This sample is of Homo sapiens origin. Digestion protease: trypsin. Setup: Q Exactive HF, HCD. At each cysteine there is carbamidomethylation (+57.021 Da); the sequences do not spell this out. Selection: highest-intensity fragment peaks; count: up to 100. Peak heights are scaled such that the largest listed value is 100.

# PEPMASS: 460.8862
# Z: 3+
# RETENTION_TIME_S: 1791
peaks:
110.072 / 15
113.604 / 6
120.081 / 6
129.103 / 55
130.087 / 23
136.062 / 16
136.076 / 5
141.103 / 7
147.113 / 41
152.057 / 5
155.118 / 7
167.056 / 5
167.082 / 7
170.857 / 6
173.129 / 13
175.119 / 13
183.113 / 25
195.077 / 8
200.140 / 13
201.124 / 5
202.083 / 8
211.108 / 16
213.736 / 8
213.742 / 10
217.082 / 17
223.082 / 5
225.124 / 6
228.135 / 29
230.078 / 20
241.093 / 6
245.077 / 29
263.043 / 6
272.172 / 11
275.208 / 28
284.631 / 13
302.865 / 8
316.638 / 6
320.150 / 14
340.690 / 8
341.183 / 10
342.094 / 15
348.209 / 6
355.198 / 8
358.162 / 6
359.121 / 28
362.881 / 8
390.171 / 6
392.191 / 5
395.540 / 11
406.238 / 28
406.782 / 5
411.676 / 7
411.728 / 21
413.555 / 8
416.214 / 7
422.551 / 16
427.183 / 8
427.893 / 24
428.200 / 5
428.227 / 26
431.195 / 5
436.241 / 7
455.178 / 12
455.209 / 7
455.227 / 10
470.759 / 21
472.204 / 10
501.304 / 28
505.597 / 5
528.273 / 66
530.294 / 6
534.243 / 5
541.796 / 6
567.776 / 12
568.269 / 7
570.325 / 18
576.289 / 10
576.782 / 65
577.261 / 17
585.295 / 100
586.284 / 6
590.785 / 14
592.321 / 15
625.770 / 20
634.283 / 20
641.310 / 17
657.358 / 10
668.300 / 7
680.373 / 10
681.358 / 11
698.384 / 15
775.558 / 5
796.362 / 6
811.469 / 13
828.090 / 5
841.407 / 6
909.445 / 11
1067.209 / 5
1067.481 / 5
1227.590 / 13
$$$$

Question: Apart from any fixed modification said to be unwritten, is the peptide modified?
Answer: Yes - phosphorylation on S7.

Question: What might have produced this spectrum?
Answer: LNDELQS[Phospho]PEKK (99%)

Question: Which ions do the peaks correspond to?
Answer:
129.10  y1-18
130.09  y1-17
147.11  y1
200.14  a2
202.08  int. ND-28
211.11  b2-17
217.08  int. DE-28
228.14  b2
230.08  int. ND
245.08  int. DE
275.21  y2
355.20  int. PEK
358.16  int. DEL
359.12  int. NDE
390.17  y6-17^2
406.24  y7-98^2
428.23  precursor-98^3
455.18  b4-17
455.21  precursor-17^3
455.23  y7^2
470.76  y8-98^2
472.20  b4
501.30  y4
528.27  y9-98^2
570.33  y5-98
577.26  y9^2
585.30  b5
625.77  y10-17^2
634.28  y10^2
668.30  y5
698.38  y6-98
796.36  y6
811.47  y7-98
909.45  y7

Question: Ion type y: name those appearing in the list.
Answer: y1, y2, y4, y5, y6, y7, y9 and y10.

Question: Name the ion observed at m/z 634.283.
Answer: The peak at m/z 634.283 is y10^2: the last 10 residues (NDELQSPEKK), charge 2+.

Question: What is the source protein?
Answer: Ankyrin-3 (ANK3, Q12955), residues 2602 to 2612.